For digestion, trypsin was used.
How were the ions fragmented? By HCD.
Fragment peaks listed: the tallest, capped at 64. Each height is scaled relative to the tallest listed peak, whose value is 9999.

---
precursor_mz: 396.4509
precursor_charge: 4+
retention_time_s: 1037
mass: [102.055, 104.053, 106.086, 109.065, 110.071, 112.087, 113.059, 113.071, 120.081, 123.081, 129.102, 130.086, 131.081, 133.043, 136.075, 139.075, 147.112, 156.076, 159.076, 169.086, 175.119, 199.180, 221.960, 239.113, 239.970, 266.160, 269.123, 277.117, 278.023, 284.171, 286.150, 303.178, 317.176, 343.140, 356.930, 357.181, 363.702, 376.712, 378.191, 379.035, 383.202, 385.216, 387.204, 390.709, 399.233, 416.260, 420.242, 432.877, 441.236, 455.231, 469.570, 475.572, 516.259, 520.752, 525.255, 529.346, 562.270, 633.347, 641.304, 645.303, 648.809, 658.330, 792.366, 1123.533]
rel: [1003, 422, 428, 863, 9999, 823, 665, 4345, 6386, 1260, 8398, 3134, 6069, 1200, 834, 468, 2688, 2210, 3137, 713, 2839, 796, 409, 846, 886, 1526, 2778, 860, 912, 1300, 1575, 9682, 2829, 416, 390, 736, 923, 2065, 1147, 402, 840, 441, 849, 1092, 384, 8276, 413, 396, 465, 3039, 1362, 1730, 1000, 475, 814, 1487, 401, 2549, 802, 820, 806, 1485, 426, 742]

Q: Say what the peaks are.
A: 147.11 (y1 +K), 284.17 (y2 +H), 385.22 (y3 +T), 516.26 (y4 +M), 645.30 (y5 +E), 792.37 (y6 +F), 475.57 (y11³⁺), 356.93 (y11⁴⁺), 159.08 (b2 +GT), 129.10 (y1-H2O), 130.09 (y1-NH3), 266.16 (y2-H2O), 387.20 (b7-H2O²⁺), 525.26 (b9-H2O²⁺), 641.30 (b11-H2O²⁺), 131.08 (a2), 383.20 (internal-PER), 399.23 (internal-ERL), 633.35 (internal-PERLH), 102.06 (imm. E), 104.05 (imm. M), 110.07 (imm. H), 112.09 (imm. R-NH3), 120.08 (imm. F)

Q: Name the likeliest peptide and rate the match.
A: GTPERLHFEMTHK (0.99)